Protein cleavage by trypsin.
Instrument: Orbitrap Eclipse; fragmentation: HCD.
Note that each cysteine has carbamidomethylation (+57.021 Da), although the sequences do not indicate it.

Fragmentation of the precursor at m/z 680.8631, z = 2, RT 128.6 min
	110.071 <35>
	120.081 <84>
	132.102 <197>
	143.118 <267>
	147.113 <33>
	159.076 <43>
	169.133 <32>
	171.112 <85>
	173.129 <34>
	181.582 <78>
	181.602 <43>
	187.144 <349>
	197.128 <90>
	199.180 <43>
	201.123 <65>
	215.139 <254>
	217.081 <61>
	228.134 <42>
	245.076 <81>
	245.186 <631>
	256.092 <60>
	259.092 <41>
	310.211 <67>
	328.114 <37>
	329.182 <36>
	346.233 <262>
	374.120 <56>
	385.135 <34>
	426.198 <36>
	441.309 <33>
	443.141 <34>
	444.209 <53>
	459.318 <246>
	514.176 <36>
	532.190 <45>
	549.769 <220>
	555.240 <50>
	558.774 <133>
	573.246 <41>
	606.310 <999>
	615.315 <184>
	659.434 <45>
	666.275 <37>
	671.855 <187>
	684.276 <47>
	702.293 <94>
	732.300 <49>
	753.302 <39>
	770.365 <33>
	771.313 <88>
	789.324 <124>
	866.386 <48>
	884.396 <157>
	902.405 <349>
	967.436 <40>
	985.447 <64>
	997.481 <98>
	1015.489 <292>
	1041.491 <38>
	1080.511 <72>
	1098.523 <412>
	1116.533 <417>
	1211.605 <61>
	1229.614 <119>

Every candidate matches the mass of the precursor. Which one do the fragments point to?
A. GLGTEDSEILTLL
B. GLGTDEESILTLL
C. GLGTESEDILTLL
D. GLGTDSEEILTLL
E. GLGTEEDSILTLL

B.

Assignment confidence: 0.99
Fragment matches: 132.102 = y1, 143.118 = a2, 159.076 = internal GT, 171.112 = b2, 173.129 = internal SI-CO, 187.144 = internal LT-CO, 197.128 = internal LT-H2O, 201.123 = internal SI, 215.139 = internal LT, 217.081 = internal TD, 228.134 = b3, 245.076 = internal DE, 245.186 = y2, 259.092 = internal EE, 329.182 = b4, 346.233 = y3, 374.120 = internal DEE, 426.198 = b5-H2O, 441.309 = y4-H2O, 444.209 = b5, 459.318 = y4, 555.240 = b6-H2O, 573.246 = b6, 659.434 = y6, 671.855 = prec-H2O²⁺, 684.276 = b7-H2O, 702.293 = b7, 771.313 = b8-H2O, 789.324 = b8, 884.396 = b9-H2O, 902.405 = b9, 997.481 = b10-H2O, 1015.489 = b10, 1098.523 = b11-H2O, 1116.533 = b11, 1211.605 = b12-H2O, 1229.614 = b12